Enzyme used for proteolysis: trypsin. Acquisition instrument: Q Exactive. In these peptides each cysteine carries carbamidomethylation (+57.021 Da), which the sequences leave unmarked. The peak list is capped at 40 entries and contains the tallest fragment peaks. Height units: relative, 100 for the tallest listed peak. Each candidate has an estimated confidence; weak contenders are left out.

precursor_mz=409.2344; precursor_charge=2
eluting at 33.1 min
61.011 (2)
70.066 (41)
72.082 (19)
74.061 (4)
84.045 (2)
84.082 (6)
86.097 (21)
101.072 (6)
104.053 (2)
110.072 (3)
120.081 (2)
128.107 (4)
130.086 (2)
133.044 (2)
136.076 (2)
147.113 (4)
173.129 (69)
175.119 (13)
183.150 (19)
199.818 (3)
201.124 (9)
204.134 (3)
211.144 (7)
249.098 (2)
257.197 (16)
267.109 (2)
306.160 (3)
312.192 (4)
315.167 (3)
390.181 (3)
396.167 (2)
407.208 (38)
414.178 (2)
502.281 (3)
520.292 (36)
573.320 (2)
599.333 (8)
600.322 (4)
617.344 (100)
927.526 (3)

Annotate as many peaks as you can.
- 175.119: y1
- 306.160: y2
- 407.208: y3
- 520.292: y4
- 617.344: y5
- 201.124: b2
- 390.181: y3-NH3
- 502.281: y4-H2O
- 599.333: y5-H2O
- 600.322: y5-NH3
- 74.061: a1
- 173.129: a2
- 183.150: int(PL-CO)
- 211.144: int(PL)
- 312.192: int(PLT)
- 70.066: Imm-P
- 72.082: Imm-V
- 86.097: Imm-L/I
- 104.053: Imm-M

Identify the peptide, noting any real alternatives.
TVPLTMR [confident]

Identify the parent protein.
RNA-binding protein (FUT82_05415, A0A0B7GU21, Treponema phagedenis), residues 43 to 49 (not unique: other genes encoding it, 1).

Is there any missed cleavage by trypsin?
Missed sites: 0.

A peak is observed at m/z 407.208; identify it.
m/z 407.208 = y3; the last 3 residues (TMR), charge 1+.

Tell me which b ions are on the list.
b2.